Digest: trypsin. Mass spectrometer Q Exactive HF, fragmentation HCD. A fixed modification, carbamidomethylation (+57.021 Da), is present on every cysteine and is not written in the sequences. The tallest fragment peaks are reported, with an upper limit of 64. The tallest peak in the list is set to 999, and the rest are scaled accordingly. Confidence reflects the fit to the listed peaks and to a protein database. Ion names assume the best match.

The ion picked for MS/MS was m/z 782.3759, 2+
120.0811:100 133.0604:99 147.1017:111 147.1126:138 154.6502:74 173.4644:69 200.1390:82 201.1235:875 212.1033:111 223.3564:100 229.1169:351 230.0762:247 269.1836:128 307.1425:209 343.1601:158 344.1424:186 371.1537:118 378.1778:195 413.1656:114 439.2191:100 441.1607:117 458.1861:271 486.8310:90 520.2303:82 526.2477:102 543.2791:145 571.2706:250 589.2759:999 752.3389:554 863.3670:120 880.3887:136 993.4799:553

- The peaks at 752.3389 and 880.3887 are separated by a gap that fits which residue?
  The observed gap, 128.0498, agrees with the residue mass of glutamine (Q), 128.0586.

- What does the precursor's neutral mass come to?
  The expression (m/z − 1.00728) × 2 evaluates to 1562.737 Da.

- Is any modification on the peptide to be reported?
  No, nothing to report.

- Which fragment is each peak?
  147.1126 -> y(1), 201.1235 -> a(2), 212.1033 -> internal-PN, 229.1169 -> b(2), 230.0762 -> internal-DN, 307.1425 -> y(2), 343.1601 -> internal-IDN, 344.1424 -> b(3), 378.1778 -> y(3), 441.1607 -> b(4)-NH3, 458.1861 -> b(4), 543.2791 -> a(5), 571.2706 -> b(5), 589.2759 -> y(5), 752.3389 -> y(6), 863.3670 -> y(7)-NH3, 880.3887 -> y(7), 993.4799 -> y(8)

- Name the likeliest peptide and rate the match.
  * DIDNIIQYPNACK, very high, 99%

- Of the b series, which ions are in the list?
  b2, b3, b4 and b5.